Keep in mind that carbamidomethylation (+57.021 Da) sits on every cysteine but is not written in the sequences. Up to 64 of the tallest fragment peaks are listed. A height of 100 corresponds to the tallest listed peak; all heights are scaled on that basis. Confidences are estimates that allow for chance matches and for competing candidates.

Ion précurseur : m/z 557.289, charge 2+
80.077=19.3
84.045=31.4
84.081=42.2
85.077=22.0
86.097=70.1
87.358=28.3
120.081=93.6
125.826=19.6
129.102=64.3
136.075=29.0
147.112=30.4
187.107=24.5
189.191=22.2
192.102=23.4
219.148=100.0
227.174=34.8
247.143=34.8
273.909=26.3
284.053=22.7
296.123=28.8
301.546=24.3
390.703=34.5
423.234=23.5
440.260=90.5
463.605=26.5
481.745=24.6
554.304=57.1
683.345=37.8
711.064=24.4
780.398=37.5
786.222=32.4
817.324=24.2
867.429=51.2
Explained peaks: 440.260 y4, 554.304 y5, 683.345 y6, 780.398 y7, 390.703 y7^2, 867.429 y8, 247.143 b2, 423.234 y4-NH3, 219.148 a2, 84.045 Imm-E-H2O, 120.081 Imm-F
Possible peptides:
  VFSPENPPAR (0.99)
Modified residues: none
Molecular formula: C50H76N14O15
Theoretical neutral mass: 1112.5615 Da
Matched intensity: 47%
Cleavages seen: 5 of 9
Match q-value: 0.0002
From protein: Secernin-2 (SCRN2, A0A671TMF3)
Location: 228-237
Taxon: Sparus aurata
Precursor neutral mass: 1112.563 Da
Residues the ladder does not order: V1-F2, P7-R10

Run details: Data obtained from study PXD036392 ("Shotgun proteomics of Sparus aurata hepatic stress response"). organism=Sparus aurata. Conditions of this sample: material: liver; trial: overcrowding; time: 54 days. Digestion was done with trypsin. The instrument in this experiment was Q Exactive.